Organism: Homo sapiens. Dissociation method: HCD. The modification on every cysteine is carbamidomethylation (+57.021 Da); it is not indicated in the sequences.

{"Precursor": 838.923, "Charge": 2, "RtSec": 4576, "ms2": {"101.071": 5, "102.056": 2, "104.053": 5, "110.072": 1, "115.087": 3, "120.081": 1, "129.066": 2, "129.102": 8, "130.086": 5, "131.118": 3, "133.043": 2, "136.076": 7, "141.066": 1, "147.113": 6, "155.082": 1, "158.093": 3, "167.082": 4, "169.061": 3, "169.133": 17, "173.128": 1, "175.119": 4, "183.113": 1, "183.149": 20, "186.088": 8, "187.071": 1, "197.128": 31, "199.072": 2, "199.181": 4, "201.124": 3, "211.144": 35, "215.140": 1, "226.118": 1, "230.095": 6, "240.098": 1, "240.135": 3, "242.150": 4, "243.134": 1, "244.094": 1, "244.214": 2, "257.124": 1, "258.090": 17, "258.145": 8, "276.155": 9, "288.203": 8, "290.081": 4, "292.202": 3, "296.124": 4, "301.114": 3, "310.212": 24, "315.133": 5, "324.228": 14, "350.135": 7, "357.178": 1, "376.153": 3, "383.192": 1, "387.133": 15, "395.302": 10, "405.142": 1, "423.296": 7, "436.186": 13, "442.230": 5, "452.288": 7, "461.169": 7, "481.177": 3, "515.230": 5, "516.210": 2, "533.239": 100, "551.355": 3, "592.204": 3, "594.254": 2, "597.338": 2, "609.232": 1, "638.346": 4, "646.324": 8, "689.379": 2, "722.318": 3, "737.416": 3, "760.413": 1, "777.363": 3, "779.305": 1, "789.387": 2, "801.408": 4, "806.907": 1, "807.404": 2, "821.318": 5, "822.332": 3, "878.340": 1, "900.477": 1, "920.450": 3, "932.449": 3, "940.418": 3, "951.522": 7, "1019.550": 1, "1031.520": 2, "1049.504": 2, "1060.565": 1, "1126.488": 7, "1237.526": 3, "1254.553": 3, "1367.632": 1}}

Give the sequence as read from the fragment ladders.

Precursor m/z 838.923, charge 2+, neutral mass 1675.831 Da.

Start at 19.018 (water plus a proton) and follow the y series from the C-terminus:
y1 147.113: +128.095 = K
y2 276.155: +129.042 = E
y3 436.186: +160.031 = C(+57.02)
y4 533.239: +97.053 = P
y5 646.324: +113.085 = L/I
y6 777.363: +131.039 = M
y7 940.418: +163.055 = Y
y? 1126.488: +186.070 = a gap (could be W, or A + D, or E + G, in either order)
y? 1254.553: +128.065 = Q
y? 1367.632: +113.079 = L/I
The whole peptide (MH+) lies 309.21 above the last y ion, matching a gap of unknown composition

b fragments, read from the N-terminus, starting with one proton (1.007):
b2 197.128: +196.121 = a gap (could be P + V, in either order)
b3 310.212: +113.084 = L/I
b4 423.296: +113.084 = L/I
b5 551.355: +128.059 = Q
b? 737.416: +186.061 = a gap (could be W, or A + D, or E + G, in either order)
b? 900.477: +163.061 = Y
b? 1031.520: +131.043 = M

Partial sequence: <196.121>LLQ<186.061>YMLPCEK. L stands for leucine or isoleucine, which have the same mass.

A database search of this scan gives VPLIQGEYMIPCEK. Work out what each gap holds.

VP weighs 196.121, for the gap of 196.121.
GE weighs 186.064, for the gap of 186.061.
Total: 1675.831 Da calculated, 1675.831 Da from the precursor.

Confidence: almost certain
Peaks accounted for: 101.071: imm Q, 102.056: imm E, 104.053: imm M, 129.102: y1-H2O+, 130.086: y1-NH3+, 133.043: imm C(cam), 136.076: imm Y, 147.113: y1+, 158.093: internal-QG-CO, 169.061: internal-GE-H2O, 169.133: a2+, 183.149: internal-PL-CO, 186.088: internal-QG, 187.071: internal-GE, 197.128: b2+, 211.144: internal-PL, 230.095: internal-PC-CO, 242.150: internal-IQ, 258.090: internal-PC, 258.145: y2-H2O+, 276.155: y2+, 290.081: internal-CE, 292.202: b3-H2O+, 310.212: b3+, 324.228: internal-PLI, 350.135: internal-GEY, 387.133: internal-PCE, 395.302: a4+, 423.296: b4+, 436.186: y3+, 452.288: internal-PLIQ, 481.177: internal-GEYM, 515.230: y4-H2O+, 516.210: y4-NH3+, 533.239: y4+, 551.355: b5+, 638.346: internal-PLIQGE, 646.324: y5+, 737.416: b7+, 777.363: y6+, 789.387: y13++, 900.477: b8+, 940.418: y7+, 1031.520: b9+, 1126.488: y9+, 1237.526: y10-NH3+, 1254.553: y10+, 1367.632: y11+